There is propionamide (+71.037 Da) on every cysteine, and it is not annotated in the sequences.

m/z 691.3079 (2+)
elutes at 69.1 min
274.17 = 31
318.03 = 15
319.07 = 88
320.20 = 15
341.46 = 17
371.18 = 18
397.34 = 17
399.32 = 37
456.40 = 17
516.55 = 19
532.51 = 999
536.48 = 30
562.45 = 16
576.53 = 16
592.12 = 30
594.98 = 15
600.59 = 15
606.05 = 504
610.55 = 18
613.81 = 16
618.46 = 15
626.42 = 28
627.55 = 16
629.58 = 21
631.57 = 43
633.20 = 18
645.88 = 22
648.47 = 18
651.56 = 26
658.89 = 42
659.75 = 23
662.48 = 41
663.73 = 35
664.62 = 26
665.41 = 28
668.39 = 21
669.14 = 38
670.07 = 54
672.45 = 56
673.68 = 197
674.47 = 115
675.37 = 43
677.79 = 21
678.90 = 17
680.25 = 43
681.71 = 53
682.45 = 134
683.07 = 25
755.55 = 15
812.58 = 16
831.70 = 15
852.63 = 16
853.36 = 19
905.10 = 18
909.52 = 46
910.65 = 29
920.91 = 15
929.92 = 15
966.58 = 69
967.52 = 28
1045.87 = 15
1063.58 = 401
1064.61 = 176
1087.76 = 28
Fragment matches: 536.48: y4 | 665.41: y5 | 909.52: y7 | 966.58: y8 | 1063.58: y9 | 532.51: y9++ | 606.05: y10++ | 319.07: b3 | 399.32: b4-NH3 | 682.45: p-H2O++ | 910.65: y7 isotope | 967.52: y8 isotope | 1064.61: y9 isotope
Candidate: GNFPGPFEEEMK, 99%
Chemical formula: C62H88N14O20S
Mass error: -0.5 ppm
Explained intensity: 63%
Bond coverage: 6 of 11
Taxon: Homo sapiens
Specificity: one end was not made by the enzyme
Order taken from the database: G1-N2, P6-F7, E9-K12

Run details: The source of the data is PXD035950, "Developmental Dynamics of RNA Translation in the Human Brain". The sample was taken from Homo sapiens. Sample details: material: neurons. The protein sample was treated with trypsin for digestion. Peptides were fragmented with CID and the spectra were recorded on LTQ Orbitrap Velos. Fragment masses are of low resolution, good to about 0.5 m/z.